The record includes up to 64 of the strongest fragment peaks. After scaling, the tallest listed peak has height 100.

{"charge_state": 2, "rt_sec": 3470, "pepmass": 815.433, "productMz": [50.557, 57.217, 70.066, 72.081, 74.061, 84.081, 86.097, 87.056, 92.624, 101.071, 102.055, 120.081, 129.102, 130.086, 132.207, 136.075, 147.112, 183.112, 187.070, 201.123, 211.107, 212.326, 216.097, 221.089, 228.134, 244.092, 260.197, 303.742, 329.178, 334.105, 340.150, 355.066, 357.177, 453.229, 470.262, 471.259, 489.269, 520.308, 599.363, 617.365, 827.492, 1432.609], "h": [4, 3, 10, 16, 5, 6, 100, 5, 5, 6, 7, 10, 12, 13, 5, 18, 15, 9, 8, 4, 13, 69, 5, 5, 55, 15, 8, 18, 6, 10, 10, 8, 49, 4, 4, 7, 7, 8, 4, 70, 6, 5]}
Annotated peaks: y1 (147.112) | y2 (260.197) | y4 (520.308) | y5 (617.365) | y7 (827.492) | b2 (228.134) | b3 (357.177) | b4 (470.262) | y1-H2O (129.102) | y1-NH3 (130.086) | b2-NH3 (211.107) | b3-NH3 (340.150) | b4-NH3 (453.229) | a3 (329.178) | internal-GE (187.070) | internal-NE-CO (216.097) | internal-NE (244.092) | internal-GEM[+15.9949] (334.105) | internal-LPPY (471.259) | immonium P (70.066) | immonium K-NH3 (84.081) | immonium L/I (86.097) | immonium N (87.056) | immonium E (102.055) | immonium Y (136.075)
Rank 1: LNELGEM[+15.9949]PLPPYIK, 99%
PTMs: oxidation on M7
Calculated monoisotopic mass: 1628.8484 Da
Explained intensity: 72%
Residues whose order the peaks leave open: L1-N2, G5-M7, P8-L9, P11-Y12

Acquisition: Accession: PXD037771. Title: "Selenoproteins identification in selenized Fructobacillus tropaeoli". Sample organism: Fructobacillus tropaeoli. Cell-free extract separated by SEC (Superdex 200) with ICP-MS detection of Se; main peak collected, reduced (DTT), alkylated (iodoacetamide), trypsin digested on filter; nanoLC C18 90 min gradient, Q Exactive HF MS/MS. Recorded for this sample: strain: CRL 2034; material: cell-free extract; medium: MRSf; time: 24 h growth; extract: size-exclusion chromatography selenium peak fraction, trypsin digest. Peptides were produced with trypsin as the protease. The spectra come from Q Exactive HF, and fragmentation was by HCD.